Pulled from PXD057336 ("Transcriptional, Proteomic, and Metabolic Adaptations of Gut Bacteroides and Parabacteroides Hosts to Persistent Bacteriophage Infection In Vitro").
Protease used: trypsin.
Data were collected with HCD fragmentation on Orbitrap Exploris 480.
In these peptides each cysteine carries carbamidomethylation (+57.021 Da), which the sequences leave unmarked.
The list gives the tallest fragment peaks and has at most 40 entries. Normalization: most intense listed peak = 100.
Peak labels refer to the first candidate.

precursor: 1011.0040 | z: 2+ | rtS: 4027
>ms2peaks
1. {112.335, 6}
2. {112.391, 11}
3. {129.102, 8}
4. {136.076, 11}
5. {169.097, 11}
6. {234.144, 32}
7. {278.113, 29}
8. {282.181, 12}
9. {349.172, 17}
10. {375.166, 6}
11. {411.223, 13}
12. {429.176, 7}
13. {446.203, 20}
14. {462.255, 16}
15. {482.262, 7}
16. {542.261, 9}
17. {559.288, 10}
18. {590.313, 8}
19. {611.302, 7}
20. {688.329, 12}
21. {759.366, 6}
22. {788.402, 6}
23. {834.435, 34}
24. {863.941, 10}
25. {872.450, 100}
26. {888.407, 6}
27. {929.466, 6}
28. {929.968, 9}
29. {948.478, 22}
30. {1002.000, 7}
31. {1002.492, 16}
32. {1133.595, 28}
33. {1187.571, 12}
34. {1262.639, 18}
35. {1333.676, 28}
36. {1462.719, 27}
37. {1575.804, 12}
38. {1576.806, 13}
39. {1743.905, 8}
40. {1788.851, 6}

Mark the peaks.
234.14 -> y2 +SK, 349.17 -> y3 +D, 462.26 -> y4 +L, 590.31 -> y5 +Q, 834.44 -> y7 +PF, 948.48 -> y8 +N, 1133.60 -> y10 +GK, 1262.64 -> y11 +E, 1333.68 -> y12 +A, 1462.72 -> y13 +E, 1575.80 -> y14 +L, 788.40 -> y14²⁺, 1743.91 -> y16 +PA, 872.45 -> y16²⁺, 929.47 -> y17²⁺ +N, 278.11 -> b2 +YN, 375.17 -> b3 +P, 446.20 -> b4 +A, 559.29 -> b5 +L, 688.33 -> b6 +E, 759.37 -> b7 +A, 888.41 -> b8 +E, 1187.57 -> b11 +GKN, 129.10 -> y1-H2O, 863.94 -> y16-NH3²⁺, 429.18 -> b4-NH3, 542.26 -> b5-NH3, 1002.00 -> prec-H2O²⁺, 1002.49 -> prec-NH3²⁺, 169.10 -> int. PA, 282.18 -> int. PAL, 411.22 -> int. PALE, 482.26 -> int. PALEA, 611.30 -> int. PALEAE, 136.08 -> immonium Y, 929.97 -> y17²⁺ 13C, 1576.81 -> y14 13C

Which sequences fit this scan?
1. YNPALEAEGKNPFQLDSK [firm]

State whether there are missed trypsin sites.
After K10; 1 in total.